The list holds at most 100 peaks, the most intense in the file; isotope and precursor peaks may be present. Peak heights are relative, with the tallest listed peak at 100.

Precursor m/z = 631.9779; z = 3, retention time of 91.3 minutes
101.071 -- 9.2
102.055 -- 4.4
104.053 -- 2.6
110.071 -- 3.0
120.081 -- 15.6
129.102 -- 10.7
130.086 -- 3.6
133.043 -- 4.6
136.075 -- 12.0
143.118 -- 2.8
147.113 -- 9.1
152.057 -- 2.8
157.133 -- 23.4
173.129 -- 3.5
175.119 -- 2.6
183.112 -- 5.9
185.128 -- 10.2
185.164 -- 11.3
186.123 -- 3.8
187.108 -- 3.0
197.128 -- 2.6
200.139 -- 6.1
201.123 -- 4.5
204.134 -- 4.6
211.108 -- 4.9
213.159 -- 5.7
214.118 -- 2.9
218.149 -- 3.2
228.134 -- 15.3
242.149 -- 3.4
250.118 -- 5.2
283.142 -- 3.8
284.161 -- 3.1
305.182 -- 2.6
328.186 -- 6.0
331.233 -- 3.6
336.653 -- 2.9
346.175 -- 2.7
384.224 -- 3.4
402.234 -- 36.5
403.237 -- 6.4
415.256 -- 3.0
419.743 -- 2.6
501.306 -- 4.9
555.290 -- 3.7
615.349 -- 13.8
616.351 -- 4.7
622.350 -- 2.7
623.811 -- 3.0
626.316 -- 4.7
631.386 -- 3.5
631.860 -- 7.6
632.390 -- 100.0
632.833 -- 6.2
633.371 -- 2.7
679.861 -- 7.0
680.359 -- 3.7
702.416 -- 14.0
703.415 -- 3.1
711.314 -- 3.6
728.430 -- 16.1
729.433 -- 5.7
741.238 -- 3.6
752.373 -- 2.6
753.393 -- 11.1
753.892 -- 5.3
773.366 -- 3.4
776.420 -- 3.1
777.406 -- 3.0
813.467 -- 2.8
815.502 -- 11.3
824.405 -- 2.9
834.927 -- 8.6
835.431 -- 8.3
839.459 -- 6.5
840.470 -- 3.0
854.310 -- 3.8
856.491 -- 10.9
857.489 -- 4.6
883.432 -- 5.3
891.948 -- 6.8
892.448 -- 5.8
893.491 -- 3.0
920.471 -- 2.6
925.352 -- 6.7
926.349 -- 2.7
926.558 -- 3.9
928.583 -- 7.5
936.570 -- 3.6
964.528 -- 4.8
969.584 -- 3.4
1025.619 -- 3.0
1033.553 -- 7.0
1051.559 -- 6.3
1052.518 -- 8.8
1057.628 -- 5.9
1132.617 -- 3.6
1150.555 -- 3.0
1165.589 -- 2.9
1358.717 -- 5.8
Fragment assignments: 402.234 y4 | 157.133 a2 | 728.430 y7 | 120.081 F immonium | 615.349 y6 | 856.491 y8 | 129.102 y1-H2O | 185.128 b2 | 101.071 Q immonium | 147.113 y1 | 925.352 b8 | 839.459 y8-NH3 | 403.237 y4 iso1 | 729.433 y7 iso1 | 501.306 y5 | 616.351 y6 iso1 | 857.489 y8 iso1 | 204.134 y2 | 133.043 C(cam) immonium | 186.123 y2-H2O | 854.310 b7 | 130.086 y1-NH3 | 242.149 y5-H2O++ | 969.584 y9 | 384.224 y4-H2O | 187.108 y2-NH3 | 926.349 b8 iso1 | 419.743 y8-H2O++ | 305.182 y3
Best match: ALSDFC[+57.0215]C[+57.0215]ALQINVPTGK (secure, 99%)
Modified residues: carbamidomethylation on C6 and carbamidomethylation on C7 | Chemical formula: C81H132N22O26S2 | Calculated monoisotopic mass: 1892.9125 Da | Mass error: -0.3 ppm | Intensity explained: 34% | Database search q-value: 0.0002 | Precursor neutral mass: 1892.912 Da
Likely interfering peptide: INYFDDAELIAEQVKK [z=3] - 228.134 b2 | 702.416 y6 | 815.502 y7 | 928.583 y8 | 1057.628 y9 | 1358.717 y12

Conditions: Digest: trypsin. Setup: Orbitrap Exploris 480, HCD.